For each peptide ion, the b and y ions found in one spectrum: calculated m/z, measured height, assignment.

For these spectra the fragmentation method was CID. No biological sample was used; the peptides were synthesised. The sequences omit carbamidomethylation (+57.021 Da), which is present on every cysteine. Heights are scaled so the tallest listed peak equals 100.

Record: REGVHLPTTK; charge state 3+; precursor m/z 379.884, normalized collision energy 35
147.113 3 y1
172.090 1 b3++
175.108 1 y3++
221.624 1 b4++
223.634 5 y4++
248.160 3 y2
280.176 5 y5++
286.151 2 b2
290.154 100 b5++
343.172 1 b3
346.696 38 b6++
348.706 15 y6++
349.208 15 y3
395.222 1 b7++
398.240 1 y7++
426.751 3 y8++
442.241 22 b4
445.746 3 b8++
446.261 73 y4
491.272 2 y9++
496.270 5 b9++
559.345 19 y5
579.300 35 b5
692.384 12 b6
696.404 1 y6
852.494 1 y8
981.536 1 y9
991.532 1 b9

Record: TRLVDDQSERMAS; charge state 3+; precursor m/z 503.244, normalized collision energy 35
177.087 1 y2
186.124 1 b3++
258.156 1 b2
293.171 1 b5++
297.139 1 y5++
308.127 1 y3
340.655 4 y6++
350.685 3 b6++
371.240 1 b3
404.685 1 y7++
414.714 9 b7++
458.230 5 b8++
462.198 7 y8++
464.229 3 y4
470.309 4 b4
519.711 1 y9++
522.751 2 b9++
569.246 1 y10++
585.336 4 b5
593.271 5 y5
600.802 11 b10++
625.788 1 y11++
666.322 13 b11++
680.303 6 y6
700.362 4 b6
701.841 100 b12++
808.362 1 y7
828.421 2 b7
915.453 1 b8
923.389 1 y8
1038.416 1 y9
1044.496 1 b9

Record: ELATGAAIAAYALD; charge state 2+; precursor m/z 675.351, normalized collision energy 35
243.134 2 b2
247.129 6 y2
314.171 3 b3
318.166 8 y3
415.219 3 b4
472.240 4 b5
481.229 21 y4
543.277 21 b6
552.266 60 y5
614.314 16 b7
623.304 100 y6
727.398 74 b8
736.388 11 y7
798.436 15 b9
807.425 14 y8
869.473 30 b10
878.462 2 y9
935.483 3 y10
1032.536 14 b11
1036.531 9 y11
1103.573 39 b12
1107.568 1 y12
1216.657 1 b13
1220.652 1 y13

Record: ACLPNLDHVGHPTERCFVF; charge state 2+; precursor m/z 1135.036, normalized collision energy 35
345.159 1 b3
412.223 1 y3
442.212 5 b4
539.261 3 b10++
556.255 2 b5
572.254 1 y4
656.317 1 b12++
669.339 5 b6
674.827 1 y11++
728.355 16 y5
743.356 12 y12++
784.366 7 b7
800.870 1 y13++
849.412 6 b15++
857.397 8 y6
857.412 8 y14++
914.433 3 y15++
921.425 15 b8
929.428 6 b16++
958.445 4 y7
962.960 62 y16++
1002.962 39 b17++
1019.502 16 y17++
1020.493 33 b9
1052.496 87 b18++
1055.498 100 y8
1077.515 17 b10
1099.517 5 y18++
1192.557 22 y9
1214.573 54 b11
1249.578 59 y10
1311.626 1 b12
1348.647 21 y11
1412.674 1 b13
1485.706 60 y12
1541.717 9 b14
1600.733 13 y13
1697.818 1 b15
1713.817 3 y14
1827.859 2 y15
1924.912 6 y16

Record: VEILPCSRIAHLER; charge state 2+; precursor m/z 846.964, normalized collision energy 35
229.118 1 b2
304.162 3 y2
342.202 21 b3
417.246 5 y3
447.767 1 y7++
455.286 4 b4
478.255 1 b8++
491.283 5 y8++
552.339 1 b5
554.305 13 y4
570.316 1 b10++
571.298 1 y9++
619.825 34 y10++
625.342 22 y5
638.845 6 b11++
676.367 18 y11++
695.387 5 b12++
712.370 1 b6
732.909 100 y12++
738.426 19 y6
759.909 11 b13++
797.430 3 y13++
799.402 3 b7
894.527 1 y7
955.503 10 b8
981.559 3 y8
1068.587 6 b9
1139.624 15 b10
1141.589 4 y9
1238.642 8 y10
1276.683 9 b11
1351.726 1 y11
1389.767 7 b12
1464.810 1 y12
1518.810 48 b13

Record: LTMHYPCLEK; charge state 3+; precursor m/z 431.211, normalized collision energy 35
147.113 7 y1
195.123 1 y3++
215.139 16 b2
242.123 2 b4++
275.139 1 y4++
276.155 1 y2
323.655 9 b5++
323.665 9 y5++
346.180 2 b3
372.181 1 b6++
389.239 3 y3
405.197 11 y6++
452.196 2 b7++
473.726 14 y7++
483.238 7 b4
508.738 1 b8++
539.246 100 y8++
549.270 4 y4
573.260 15 b9++
589.770 92 y9++
646.302 19 b5
646.323 19 y5
743.354 1 b6
809.386 9 y6
903.385 1 b7
946.445 1 y7
1016.469 1 b8

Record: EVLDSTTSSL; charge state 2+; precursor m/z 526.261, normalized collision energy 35
219.134 1 y2
229.118 1 b2
306.166 1 y3
342.202 1 b3
407.214 1 y4
457.229 1 b4
508.261 100 y5
544.261 1 b5
595.293 3 y6
645.309 1 b6
710.320 2 y7
746.357 1 b7
823.404 1 y8
833.389 1 b8
920.421 1 b9
922.473 1 y9

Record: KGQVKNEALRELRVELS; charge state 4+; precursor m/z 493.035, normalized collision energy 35
181.120 1 b5+++
186.124 2 b2
207.129 1 b4++
219.134 1 y2
219.134 1 b6+++
271.176 1 b5++
314.182 1 b3
328.198 1 b6++
334.529 1 y8+++
348.177 1 y3
372.224 1 y9+++
375.556 2 b10+++
392.719 2 b7++
413.251 5 b4
418.570 1 b11+++
423.240 1 y7++
428.238 1 b8++
438.917 4 y11+++
447.245 1 y4
456.265 1 b12+++
476.932 6 y12+++
484.780 100 b9++
501.291 1 y8++
508.299 1 b13+++
519.630 5 y13+++
541.321 6 b14+++
541.346 6 b5
552.653 5 y14+++
557.833 9 y9++
562.830 1 b10++
584.336 5 b15+++
593.351 30 y10++
595.339 5 y15+++
603.346 4 y5
622.030 13 b16+++
627.352 1 b11++
655.389 1 b6
657.872 18 y11++
714.894 63 y12++
778.941 5 y13++
784.431 1 b7
828.476 4 y14++
845.473 1 y7
855.468 1 b8
876.000 1 b15++
1001.574 1 y8
1114.658 1 y9